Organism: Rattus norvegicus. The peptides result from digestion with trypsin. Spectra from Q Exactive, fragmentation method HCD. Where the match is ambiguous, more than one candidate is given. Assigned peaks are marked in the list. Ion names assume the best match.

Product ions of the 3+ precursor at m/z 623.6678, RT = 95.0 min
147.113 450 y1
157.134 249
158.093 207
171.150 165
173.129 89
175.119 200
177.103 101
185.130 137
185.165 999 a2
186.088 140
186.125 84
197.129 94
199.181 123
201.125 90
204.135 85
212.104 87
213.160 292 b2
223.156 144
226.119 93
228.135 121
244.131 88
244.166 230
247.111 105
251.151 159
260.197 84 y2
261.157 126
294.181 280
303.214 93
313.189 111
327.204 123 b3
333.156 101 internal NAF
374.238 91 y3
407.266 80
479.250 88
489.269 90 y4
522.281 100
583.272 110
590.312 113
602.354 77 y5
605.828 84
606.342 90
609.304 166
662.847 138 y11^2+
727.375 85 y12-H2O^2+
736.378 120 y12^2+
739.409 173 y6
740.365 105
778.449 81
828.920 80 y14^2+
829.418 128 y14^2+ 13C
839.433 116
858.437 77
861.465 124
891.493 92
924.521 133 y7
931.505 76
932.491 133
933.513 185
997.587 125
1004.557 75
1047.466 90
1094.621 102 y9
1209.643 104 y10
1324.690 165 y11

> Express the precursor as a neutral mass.
In daltons, 1867.982, from (m/z − 1.00728) × 3.

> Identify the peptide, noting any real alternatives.
VINAFDDGLK[Carbamidomethyl]HLDNLK (prob. 0.90)

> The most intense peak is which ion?
The annotation at m/z 185.165 is a2, which stands for the first 2 residues (VI), charge 1+, minus CO.

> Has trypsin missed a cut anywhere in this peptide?
Zero.